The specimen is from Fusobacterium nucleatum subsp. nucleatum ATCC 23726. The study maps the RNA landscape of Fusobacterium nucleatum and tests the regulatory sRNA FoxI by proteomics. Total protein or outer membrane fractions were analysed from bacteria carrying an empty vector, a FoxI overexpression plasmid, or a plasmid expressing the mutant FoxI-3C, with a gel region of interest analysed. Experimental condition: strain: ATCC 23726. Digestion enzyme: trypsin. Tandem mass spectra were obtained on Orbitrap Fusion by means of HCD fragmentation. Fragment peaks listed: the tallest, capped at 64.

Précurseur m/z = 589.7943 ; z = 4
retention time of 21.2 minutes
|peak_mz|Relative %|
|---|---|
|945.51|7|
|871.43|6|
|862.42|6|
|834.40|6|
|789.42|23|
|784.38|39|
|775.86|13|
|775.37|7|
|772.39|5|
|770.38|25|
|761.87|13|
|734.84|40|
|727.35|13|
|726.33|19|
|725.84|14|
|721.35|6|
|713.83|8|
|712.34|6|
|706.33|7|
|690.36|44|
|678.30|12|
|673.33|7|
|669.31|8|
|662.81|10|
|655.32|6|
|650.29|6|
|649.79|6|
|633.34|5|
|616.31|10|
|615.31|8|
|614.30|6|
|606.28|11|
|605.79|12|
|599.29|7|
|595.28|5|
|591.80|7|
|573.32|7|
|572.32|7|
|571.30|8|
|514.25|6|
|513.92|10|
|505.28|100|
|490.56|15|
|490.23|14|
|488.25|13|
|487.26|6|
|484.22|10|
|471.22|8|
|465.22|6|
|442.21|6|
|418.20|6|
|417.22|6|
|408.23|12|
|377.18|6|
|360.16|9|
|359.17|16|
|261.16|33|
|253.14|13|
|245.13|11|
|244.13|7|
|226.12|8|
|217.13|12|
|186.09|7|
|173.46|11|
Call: LGYQHKW(diox)AGHNSGVVGQPFNK - likely, 80%
Matched peaks:
186.09 → int GQ
217.13 → int PF-28
226.12 → int QP
244.13 → y2-17
245.13 → int PF
253.14 → y4^2
261.16 → y2
359.17 → int PFN
408.23 → y3
442.21 → b11^3
471.22 → b12^3
488.25 → y4-17
490.23 → b13^3
490.56 → b13^3 M+1
505.28 → y4
599.29 → b5
605.79 → b10^2
616.31 → y5-17
633.34 → y5
662.81 → b11^2
673.33 → y6-17
690.36 → y6
706.33 → b12^2
725.84 → b13-18^2
726.33 → b13-17^2
734.84 → b13^2
772.39 → y7-17
775.37 → b14-18^2
775.86 → b14-17^2
784.38 → b14^2
789.42 → y7
862.42 → b16^2
945.51 → y9